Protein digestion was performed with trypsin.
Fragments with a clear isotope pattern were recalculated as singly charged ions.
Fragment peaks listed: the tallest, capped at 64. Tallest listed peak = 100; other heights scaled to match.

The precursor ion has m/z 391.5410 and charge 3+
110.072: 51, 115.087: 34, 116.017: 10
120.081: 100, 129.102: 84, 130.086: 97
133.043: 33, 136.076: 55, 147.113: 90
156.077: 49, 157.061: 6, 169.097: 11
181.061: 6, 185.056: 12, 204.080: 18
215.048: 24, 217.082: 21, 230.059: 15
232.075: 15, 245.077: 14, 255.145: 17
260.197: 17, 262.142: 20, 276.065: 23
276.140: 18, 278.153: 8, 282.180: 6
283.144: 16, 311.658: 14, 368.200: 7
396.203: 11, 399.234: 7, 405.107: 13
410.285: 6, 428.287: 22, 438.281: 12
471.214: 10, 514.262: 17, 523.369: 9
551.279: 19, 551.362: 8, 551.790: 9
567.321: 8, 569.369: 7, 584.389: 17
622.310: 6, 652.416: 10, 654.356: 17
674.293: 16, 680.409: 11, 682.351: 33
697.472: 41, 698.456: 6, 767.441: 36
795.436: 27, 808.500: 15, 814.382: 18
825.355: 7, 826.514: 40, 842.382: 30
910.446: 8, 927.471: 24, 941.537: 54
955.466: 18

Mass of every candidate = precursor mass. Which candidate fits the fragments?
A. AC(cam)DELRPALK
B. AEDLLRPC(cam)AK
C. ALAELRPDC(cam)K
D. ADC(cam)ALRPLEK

Final answer: A, AC(cam)DELRPALK. The b and y ion matches total 9 for A, 4 for B, 2 for C and 3 for D.

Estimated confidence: 0.99
Labelled peaks: 129.102 -> y1-H2O, 130.086 -> y1-NH3, 133.043 -> C(cam) immonium, 147.113 -> y1, 204.080 -> a2, 232.075 -> b2, 260.197 -> y2, 282.180 -> int PAL, 399.234 -> int ELR, 405.107 -> int C(cam)DE, 428.287 -> y4, 438.281 -> int LRPA, 514.262 -> int DELR, 584.389 -> y5, 697.472 -> y6, 808.500 -> y7-H2O, 814.382 -> a7, 825.355 -> b7-NH3, 826.514 -> y7, 842.382 -> b7, 941.537 -> y8